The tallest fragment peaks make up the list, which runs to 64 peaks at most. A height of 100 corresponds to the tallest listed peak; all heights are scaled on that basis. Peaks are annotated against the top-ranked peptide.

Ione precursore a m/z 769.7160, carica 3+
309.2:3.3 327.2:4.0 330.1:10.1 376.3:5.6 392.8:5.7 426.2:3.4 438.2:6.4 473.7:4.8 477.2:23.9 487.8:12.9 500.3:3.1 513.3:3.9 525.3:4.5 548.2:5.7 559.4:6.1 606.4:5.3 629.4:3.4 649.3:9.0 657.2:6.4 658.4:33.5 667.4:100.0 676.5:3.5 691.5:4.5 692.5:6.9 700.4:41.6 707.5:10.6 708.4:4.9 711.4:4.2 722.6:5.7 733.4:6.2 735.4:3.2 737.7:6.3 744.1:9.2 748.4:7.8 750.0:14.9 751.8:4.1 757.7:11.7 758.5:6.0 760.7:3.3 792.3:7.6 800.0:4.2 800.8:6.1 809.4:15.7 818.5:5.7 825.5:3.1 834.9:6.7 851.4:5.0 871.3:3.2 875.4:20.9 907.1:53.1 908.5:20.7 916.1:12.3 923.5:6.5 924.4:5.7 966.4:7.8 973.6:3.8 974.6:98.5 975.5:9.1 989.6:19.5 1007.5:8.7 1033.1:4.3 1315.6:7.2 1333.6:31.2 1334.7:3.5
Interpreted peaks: 330.1 is y(3), 477.2 is y(4), 548.2 is y(5), 649.3 is y(6), 809.4 is y(7), 908.5 is y(8), 1007.5 is y(9), 1333.6 is y(12), 667.4 is y(12)++, 825.5 is y(15)++, 559.4 is b(3), 658.4 is b(4), 818.5 is b(5), 875.4 is b(6), 974.6 is b(7), 487.8 is b(7)++, 700.4 is b(11)++, 750.0 is b(12)++, 1033.1 is b(17)++, 1315.6 is y(12)-H2O, 907.1 is b(15)-H2O++, 975.5 is b(7) isotope, 1334.7 is y(12) isotope
Shortlist:
1. (tmt)-TEVVC(cam)GVPTQVVC(cam)TAFSSH - almost certain
Precursor mass error: +1.0 ppm | Source protein: Proteasome assembly chaperone 3 (PSMG3, Q9BT73) | Position in protein: 13-31 | Organism: Homo sapiens | Precursor neutral mass: 2306.126 Da

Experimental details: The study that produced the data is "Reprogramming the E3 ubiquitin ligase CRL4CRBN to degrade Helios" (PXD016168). Sample organism: Homo sapiens. Experimental condition: run type: fraction series; strain: Jurkat; material: cells; health: T-cell acute lymphoblastic leukemia cell line; time: 4 hours; tmt channels: vehicle (DMSO) x3, ALV1 1 µM, ALV2 1 µM; fraction: 7. Protease for the digest: trypsin. Setup: Orbitrap Fusion Lumos, CID. Fragment tolerance: 0.5 m/z.